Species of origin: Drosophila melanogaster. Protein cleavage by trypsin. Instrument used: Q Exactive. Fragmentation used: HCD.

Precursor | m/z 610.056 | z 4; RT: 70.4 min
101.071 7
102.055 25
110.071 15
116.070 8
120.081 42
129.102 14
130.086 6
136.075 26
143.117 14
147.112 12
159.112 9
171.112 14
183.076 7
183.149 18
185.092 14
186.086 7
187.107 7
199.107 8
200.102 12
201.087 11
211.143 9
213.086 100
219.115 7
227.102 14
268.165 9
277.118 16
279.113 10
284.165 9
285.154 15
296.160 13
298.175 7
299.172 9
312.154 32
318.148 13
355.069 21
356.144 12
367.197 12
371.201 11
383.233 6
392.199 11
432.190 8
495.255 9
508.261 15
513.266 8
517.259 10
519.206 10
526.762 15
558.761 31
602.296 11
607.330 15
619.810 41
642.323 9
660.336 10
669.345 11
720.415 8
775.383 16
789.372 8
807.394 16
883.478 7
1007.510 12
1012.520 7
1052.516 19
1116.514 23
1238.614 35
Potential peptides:
* EAIAQFEVPDVPEEYIVHSHK (confident)
Formula: C111H165N27O35
Theoretical neutral mass: 2436.1961 Da
Share of listed intensity explained: 65%
Bonds covered: 14 of 20
Protein's organism: Drosophila melanogaster
Precursor neutral mass: 2436.195 Da
Fragment annotation: imm Q = 101.07, a1 = 102.06, imm H = 110.07, imm F = 120.08, y1-18 = 129.10, y1-17 = 130.09, imm Y = 136.08, y1 = 147.11, b2-18 = 183.08, int PD-28 = 185.09, int PE-28 = 199.11, int AQ = 200.10, b2 = 201.09, int PD = 213.09, int PE = 227.10, int FE = 277.12, b3-18 = 296.16, int VPD = 312.15, int PEE = 356.14, b4-18 = 367.20, y3 = 371.20, b5-18 = 495.26, y4 = 508.26, b5 = 513.27, y13(3+) = 517.26, int PEEY = 519.21, y5 = 607.33, y10(2+) = 619.81, y16(3+) = 642.32, b6 = 660.34, y11(2+) = 669.35, y6 = 720.42, y13(2+) = 775.38, b7 = 789.37, y7 = 883.48, y8 = 1012.52, y10 = 1238.61